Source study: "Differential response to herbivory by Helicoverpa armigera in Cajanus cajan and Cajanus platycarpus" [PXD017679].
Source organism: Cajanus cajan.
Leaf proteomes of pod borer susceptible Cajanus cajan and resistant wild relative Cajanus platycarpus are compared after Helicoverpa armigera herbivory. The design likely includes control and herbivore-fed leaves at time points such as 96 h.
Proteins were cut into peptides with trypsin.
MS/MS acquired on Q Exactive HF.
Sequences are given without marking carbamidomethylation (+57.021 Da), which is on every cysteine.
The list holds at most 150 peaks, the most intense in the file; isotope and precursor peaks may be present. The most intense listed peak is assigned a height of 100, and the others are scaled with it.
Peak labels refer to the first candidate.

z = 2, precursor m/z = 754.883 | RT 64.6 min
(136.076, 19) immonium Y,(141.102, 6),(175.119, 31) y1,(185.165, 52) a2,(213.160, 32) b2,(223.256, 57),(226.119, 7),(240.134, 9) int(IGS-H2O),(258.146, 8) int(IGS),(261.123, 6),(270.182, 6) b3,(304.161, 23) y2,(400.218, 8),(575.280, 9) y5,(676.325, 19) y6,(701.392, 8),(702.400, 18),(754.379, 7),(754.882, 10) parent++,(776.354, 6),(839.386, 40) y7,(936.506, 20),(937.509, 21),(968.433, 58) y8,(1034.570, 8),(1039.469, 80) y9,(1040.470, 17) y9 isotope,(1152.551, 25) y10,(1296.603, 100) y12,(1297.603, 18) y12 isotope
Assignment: VIGSLAEYTAAEER - 0.99
Monoisotopic mass: 1507.7518 Da
Cleavages seen: 10 of 13
Protein match: Enoyl reductase (ER) domain-containing protein (KK1_048339, A0A151QM47)
Observed mass: 1507.751 Da
Order not shown by the fragments: V1-I2, A10-E12